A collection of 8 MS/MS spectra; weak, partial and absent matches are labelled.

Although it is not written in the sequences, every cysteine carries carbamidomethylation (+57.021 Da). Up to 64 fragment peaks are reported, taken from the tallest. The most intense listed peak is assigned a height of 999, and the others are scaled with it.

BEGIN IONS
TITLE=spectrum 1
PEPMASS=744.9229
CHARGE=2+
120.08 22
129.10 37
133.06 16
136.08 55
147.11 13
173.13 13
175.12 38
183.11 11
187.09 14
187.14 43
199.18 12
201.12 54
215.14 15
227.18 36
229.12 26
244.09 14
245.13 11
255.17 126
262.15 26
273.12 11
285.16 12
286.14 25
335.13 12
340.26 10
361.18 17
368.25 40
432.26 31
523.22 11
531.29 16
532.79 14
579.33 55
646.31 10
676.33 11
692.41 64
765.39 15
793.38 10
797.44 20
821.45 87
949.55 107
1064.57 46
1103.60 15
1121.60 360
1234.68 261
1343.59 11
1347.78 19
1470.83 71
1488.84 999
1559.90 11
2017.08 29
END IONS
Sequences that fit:
* [Formyl]-LIIGDKEIFGISR 85%
Ion assignments: 1488.84 = precursor, 1121.60 = y10, 1234.68 = y11, 255.17 = b2, 949.55 = y8, 821.45 = y7, 692.41 = y6, 579.33 = y5, 201.12 = int. IS, 1064.57 = y9, 368.25 = b3, 175.12 = y1, 227.18 = a2, 432.26 = y4, 262.15 = y2, 286.14 = int. IGD, 120.08 = immonium F, 797.44 = b7, 532.79 = y9^2, 173.13 = int. IS-CO, 183.11 = int. IS-H2O, 245.13 = y2-NH3, 340.26 = a3

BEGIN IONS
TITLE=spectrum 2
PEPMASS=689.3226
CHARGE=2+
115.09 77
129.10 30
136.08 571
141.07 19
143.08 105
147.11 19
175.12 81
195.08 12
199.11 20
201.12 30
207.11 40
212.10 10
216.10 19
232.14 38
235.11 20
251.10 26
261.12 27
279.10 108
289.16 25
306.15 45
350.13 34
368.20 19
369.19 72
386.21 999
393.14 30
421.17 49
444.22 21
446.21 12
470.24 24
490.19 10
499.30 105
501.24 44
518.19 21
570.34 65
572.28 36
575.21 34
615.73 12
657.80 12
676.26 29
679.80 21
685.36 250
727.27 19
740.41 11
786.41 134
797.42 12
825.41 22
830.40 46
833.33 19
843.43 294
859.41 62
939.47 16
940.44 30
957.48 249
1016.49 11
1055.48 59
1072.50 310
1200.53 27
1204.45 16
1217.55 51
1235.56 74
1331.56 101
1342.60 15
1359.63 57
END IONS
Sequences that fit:
* AAYDNGTS[Formyl]AIPNR 90%
Ion assignments: 386.21 = y3, 136.08 = immonium Y, 1072.50 = y10, 843.43 = y8, 685.36 = y6, 957.48 = y9, 786.41 = y7, 279.10 = int. YD, 499.30 = y4, 143.08 = b2, 175.12 = y1, 115.09 = a2, 1235.56 = y11, 369.19 = y3-NH3, 570.34 = y5, 1055.48 = y10-NH3, 1217.55 = y11-H2O, 421.17 = b4, 306.15 = b3, 207.11 = int. AY-CO, 350.13 = int. AYD, 575.21 = b6-NH3, 393.14 = int. YDN, 676.26 = b7-NH3, 251.10 = int. YD-CO, 289.16 = y2, 470.24 = y9-H2O^2, 518.19 = b5-NH3, 235.11 = int. AY, 368.20 = y3-H2O, 939.47 = y9-H2O, 212.10 = int. PN

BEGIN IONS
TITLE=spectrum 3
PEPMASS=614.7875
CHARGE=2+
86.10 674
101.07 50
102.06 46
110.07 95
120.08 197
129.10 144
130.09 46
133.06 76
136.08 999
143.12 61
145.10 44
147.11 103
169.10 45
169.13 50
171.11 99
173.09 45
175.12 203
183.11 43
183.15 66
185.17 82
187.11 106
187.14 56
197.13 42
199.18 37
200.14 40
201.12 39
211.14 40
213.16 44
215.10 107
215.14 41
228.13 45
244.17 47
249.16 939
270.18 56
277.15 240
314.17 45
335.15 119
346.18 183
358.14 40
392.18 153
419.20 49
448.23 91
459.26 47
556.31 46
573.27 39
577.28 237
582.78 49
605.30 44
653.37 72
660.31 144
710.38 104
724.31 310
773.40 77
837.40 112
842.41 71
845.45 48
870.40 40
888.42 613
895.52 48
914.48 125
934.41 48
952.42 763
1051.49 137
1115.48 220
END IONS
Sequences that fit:
* LYS[Formyl]IM[Oxidation]EICR 90%
Ion assignments: 136.08 = immonium Y, 249.16 = a2, 952.42 = y7, 86.10 = immonium L/I, 888.42 = y7-CH4SO, 724.31 = y5, 277.15 = b2, 577.28 = y4, 1115.48 = y8, 175.12 = y1, 392.18 = b3, 660.31 = y5-CH4SO, 1051.49 = y8-CH4SO, 335.15 = y2, 837.40 = y6, 448.23 = y3, 773.40 = y6-CH4SO, 419.20 = y6^2, 582.78 = precursor-CH4SO^2, 934.41 = y7-H2O, 102.06 = immonium E

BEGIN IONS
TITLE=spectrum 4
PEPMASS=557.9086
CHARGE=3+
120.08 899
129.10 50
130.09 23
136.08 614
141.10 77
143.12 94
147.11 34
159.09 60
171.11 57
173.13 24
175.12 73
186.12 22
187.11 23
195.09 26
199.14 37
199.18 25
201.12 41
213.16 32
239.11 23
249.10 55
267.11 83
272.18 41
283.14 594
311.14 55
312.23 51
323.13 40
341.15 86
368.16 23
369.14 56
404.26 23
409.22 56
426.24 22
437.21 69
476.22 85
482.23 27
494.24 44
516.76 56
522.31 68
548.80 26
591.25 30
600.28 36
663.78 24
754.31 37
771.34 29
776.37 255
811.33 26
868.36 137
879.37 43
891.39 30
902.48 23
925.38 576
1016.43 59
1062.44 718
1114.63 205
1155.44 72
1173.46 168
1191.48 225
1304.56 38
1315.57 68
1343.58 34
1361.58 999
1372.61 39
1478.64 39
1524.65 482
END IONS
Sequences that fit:
* FYGIEHGGGYDS[Formyl]WR 90%
Ion assignments: 1361.58 = y12, 120.08 = immonium F, 1062.44 = y9, 136.08 = immonium Y, 283.14 = a2, 925.38 = y8, 1524.65 = y13, 1191.48 = y10, 1173.46 = y10-H2O, 868.36 = y7, 143.12 = int. GI-CO, 476.22 = y3, 267.11 = int. EH, 175.12 = y1, 437.21 = int. GIEH, 159.09 = immonium W, 171.11 = int. GI, 249.10 = int. EH-H2O, 311.14 = b2, 1304.56 = y11, 754.31 = y5, 1343.58 = y12-H2O, 591.25 = y4, 195.09 = int. HG, 811.33 = y6, 239.11 = int. EH-CO, 368.16 = b3

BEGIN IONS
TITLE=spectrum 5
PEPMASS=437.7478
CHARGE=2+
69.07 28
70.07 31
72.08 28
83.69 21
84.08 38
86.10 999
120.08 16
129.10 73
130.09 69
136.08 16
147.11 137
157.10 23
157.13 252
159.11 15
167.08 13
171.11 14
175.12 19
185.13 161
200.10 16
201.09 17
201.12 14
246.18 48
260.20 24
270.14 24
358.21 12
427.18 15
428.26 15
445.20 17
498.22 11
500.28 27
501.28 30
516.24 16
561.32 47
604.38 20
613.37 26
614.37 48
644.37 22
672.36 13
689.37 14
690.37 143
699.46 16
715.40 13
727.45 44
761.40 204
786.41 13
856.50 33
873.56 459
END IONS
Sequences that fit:
* IAES[Formyl]SLVK 50%
* IAESS[Formyl]LVK 40%
Ion assignments, taking the likeliest candidate: 86.10 = immonium L/I, 157.13 = a2, 761.40 = y7, 185.13 = b2, 690.37 = y6, 147.11 = y1, 129.10 = y1-H2O, 130.09 = y1-NH3, 246.18 = y2, 561.32 = y5, 84.08 = immonium K-NH3, 72.08 = immonium V, 201.09 = int. AE, 445.20 = int. ES[Formyl]SL, 516.24 = b5, 201.12 = int. SL, 498.22 = b5-H2O

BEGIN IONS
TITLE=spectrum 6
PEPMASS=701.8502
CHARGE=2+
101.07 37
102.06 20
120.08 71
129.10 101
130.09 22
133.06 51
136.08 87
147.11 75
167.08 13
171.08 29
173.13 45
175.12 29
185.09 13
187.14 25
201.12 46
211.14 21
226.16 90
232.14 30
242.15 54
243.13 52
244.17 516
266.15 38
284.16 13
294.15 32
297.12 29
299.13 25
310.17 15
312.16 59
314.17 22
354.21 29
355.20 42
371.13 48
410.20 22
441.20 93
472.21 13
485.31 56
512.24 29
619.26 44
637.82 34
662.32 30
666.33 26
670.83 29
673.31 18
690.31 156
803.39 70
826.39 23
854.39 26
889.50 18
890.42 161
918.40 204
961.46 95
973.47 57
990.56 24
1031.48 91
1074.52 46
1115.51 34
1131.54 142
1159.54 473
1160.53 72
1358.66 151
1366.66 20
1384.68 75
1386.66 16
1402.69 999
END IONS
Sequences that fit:
* AGISTGFFDLQPK, carrying a sodium ion in place of a proton (+21.982 Da) at an undetermined site 90%
Ion assignments: 1402.69 = precursor, 244.17 = y2, 1159.54 = b11, 918.40 = b9, 1131.54 = a11, 129.10 = y1-H2O, 1031.48 = b10, 226.16 = y2-H2O, 147.11 = y1, 120.08 = immonium F, 973.47 = y8, 485.31 = y4, 242.15 = b3, 1074.52 = y9, 355.20 = y3-NH3, 101.07 = a2, 637.82 = y11^2, 354.21 = y3-H2O, 666.33 = y12^2, 130.09 = y1-NH3

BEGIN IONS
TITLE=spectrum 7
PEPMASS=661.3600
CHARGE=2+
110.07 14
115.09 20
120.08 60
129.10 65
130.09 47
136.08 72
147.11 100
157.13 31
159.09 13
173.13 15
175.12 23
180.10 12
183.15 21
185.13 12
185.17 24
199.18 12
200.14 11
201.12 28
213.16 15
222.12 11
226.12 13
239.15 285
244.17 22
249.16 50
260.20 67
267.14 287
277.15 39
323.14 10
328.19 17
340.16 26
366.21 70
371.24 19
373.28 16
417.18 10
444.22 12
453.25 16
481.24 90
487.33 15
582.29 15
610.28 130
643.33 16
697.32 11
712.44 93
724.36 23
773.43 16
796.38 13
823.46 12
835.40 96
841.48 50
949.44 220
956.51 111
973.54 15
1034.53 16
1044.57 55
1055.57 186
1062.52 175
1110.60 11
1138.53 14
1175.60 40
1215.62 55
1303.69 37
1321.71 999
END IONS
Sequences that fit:
* H[Oxidation]LVDEPQNLIK 70%
Ion assignments: 1321.71 = precursor, 267.14 = b2, 239.15 = a2, 949.44 = b8, 1055.57 = y9, 1062.52 = b9, 610.28 = b5, 956.51 = y8, 147.11 = y1, 835.40 = b7, 712.44 = y6, 481.24 = b4, 366.21 = b3, 260.20 = y2, 129.10 = y1-H2O, 841.48 = y7, 130.09 = y1-NH3, 1175.60 = b10, 340.16 = int. PQN, 185.17 = int. LV-CO, 328.19 = int. LVD, 373.28 = y3, 1034.53 = a9, 453.25 = a4, 487.33 = y4, 213.16 = int. LV, 582.29 = a5, 110.07 = immonium H, 226.12 = int. PQ, 823.46 = y7-H2O

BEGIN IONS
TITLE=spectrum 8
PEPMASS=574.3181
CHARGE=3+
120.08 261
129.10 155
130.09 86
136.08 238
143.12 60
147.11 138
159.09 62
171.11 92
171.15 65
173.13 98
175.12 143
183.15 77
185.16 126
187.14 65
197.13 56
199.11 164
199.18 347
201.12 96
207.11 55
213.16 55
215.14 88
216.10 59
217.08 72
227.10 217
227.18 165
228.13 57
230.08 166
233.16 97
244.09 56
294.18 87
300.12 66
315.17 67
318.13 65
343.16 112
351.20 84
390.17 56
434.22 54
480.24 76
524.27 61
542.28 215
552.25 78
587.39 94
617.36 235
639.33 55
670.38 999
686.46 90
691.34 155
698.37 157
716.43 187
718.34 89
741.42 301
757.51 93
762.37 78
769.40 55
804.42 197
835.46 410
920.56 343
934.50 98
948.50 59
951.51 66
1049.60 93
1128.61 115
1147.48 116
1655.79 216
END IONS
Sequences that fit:
* IIEEGPITVAPQ[Ammonia-loss]ETIK 35%
Ion assignments: 835.46 = b8-H2O, 199.18 = a2, 542.28 = b5, 804.42 = y15^2, 227.18 = b2, 698.37 = y6, 129.10 = y1-H2O, 147.11 = y1, 130.09 = y1-NH3, 951.51 = y9-H2O, 524.27 = b5-H2O, 769.40 = y7, 639.33 = b6

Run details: This sample is of Arabidopsis thaliana origin. The digestion used trypsin. The instrument used was Q Exactive HF. Fragments with a clear isotope pattern were recalculated as singly charged ions.